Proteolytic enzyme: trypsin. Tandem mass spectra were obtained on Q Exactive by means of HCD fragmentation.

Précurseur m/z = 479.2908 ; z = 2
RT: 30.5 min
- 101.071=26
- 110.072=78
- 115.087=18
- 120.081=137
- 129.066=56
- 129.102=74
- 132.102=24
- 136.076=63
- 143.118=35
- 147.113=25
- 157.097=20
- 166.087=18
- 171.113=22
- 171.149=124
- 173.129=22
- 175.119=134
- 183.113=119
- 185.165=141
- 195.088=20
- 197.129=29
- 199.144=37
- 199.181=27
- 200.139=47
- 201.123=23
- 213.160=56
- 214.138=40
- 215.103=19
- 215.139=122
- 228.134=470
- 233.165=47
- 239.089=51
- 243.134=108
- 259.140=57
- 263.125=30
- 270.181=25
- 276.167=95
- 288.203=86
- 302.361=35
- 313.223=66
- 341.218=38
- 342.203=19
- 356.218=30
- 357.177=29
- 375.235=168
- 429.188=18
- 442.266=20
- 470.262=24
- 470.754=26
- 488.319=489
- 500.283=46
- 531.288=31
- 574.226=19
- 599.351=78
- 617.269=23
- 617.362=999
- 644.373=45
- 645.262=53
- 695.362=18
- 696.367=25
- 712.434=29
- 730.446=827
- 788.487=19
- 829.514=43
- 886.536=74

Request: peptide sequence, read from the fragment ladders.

For the precursor at m/z 479.2908 in charge state 2+, the neutral mass is 956.567 Da.

y-ion series, C-terminus onward, starting at 19.018 (water plus a proton):
y1 175.119: +156.101 = R
y2 276.167: +101.048 = T
y3 375.235: +99.068 = V
y4 488.319: +113.084 = L/I
y5 617.362: +129.043 = E
y6 730.446: +113.084 = L/I
y7 829.514: +99.068 = V
y8 886.536: +57.022 = G
Final y -> MH+: 71.04 = A

b ions, from the N-terminus, starting at a proton (1.007):
b 129.066: +128.059 = a gap (could be Q, or A + G, in either order)
b 228.134: +99.068 = V
b 341.218: +113.084 = L/I
b 470.262: +129.044 = E

The peptide assignment is AGVIELVTR, for which the calculated mass is 956.565 Da. The steps do not tell L from I, so the letters chosen there are not shown by the ladders.

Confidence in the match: 0.99
Labelled peaks: 101.071 a2; 129.066 b2; 129.102 int. GV-CO; 157.097 int. GV; 173.129 int. VT-CO; 175.119 y1; 183.113 int. VT-H2O; 185.165 int. VI-CO; 200.139 a3; 201.123 int. VT; 213.160 int. VI; 215.139 int. IE-CO; 228.134 b3; 243.134 int. IE; 259.140 y2-NH3; 270.181 int. GVI; 276.167 y2; 313.223 a4; 341.218 b4; 342.203 int. VIE; 356.218 int. IEL; 375.235 y3; 442.266 a5; 470.262 b5; 488.319 y4; 599.351 y5-H2O; 617.362 y5; 712.434 y6-H2O; 730.446 y6; 829.514 y7; 886.536 y8